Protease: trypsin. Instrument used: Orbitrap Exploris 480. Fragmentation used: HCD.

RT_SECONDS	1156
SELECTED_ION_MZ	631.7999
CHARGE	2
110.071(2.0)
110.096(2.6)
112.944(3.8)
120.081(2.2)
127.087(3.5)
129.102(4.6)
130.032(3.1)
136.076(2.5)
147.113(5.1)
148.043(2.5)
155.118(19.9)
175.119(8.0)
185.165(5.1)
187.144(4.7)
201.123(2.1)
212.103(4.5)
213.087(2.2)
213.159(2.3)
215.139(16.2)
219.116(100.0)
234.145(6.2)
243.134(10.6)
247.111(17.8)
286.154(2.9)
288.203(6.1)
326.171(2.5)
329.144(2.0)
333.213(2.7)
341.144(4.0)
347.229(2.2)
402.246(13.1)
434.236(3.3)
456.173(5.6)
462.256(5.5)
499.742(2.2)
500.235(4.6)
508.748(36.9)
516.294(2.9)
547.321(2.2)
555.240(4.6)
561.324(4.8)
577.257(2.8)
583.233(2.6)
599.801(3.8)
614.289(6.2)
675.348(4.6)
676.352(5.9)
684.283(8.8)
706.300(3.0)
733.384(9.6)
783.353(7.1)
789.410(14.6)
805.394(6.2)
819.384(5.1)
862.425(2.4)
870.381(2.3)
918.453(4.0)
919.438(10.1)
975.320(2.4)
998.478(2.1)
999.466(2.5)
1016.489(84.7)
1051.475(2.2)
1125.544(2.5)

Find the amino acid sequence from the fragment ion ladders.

Precursor m/z 631.7999 at 2+ works out to 1261.585 Da neutral mass.

y series, C-terminal end first, starting from the mass of water plus a proton (19.018):
y1 147.113: +128.095 = K
y2 234.145: +87.032 = S
y3 333.213: +99.068 = V
y4 462.256: +129.043 = E
y5 561.324: +99.068 = V
y6 676.352: +115.028 = D
y7 805.394: +129.042 = E
y8 919.438: +114.044 = N
y9 1016.489: +97.051 = P
Subtracting the last y ion from MH+: 246.10 = a gap that could be M(+15.99) + V

Partial sequence: (246.10 Da)PNEDVEVSK.

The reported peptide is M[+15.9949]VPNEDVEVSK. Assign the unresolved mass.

Gap 246.10 -> M[+15.9949]V (246.104)
Its calculated mass is 1261.586 Da, and the precursor gives 1261.585.

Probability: 99%
Annotation: 129.102 y1-18, 147.113 y1, 212.103 internal PN, 219.116 a2, 234.145 y2, 247.111 b2, 333.213 y3, 341.144 internal PNE, 456.173 internal PNED, 462.256 y4, 499.742 y9-18^2, 500.235 y9-17^2, 508.748 y9^2, 555.240 internal PNEDV, 561.324 y5, 599.801 prec-64^2, 676.352 y6, 684.283 internal PNEDVE, 805.394 y7, 919.438 y8, 998.478 y9-18, 999.466 y9-17, 1016.489 y9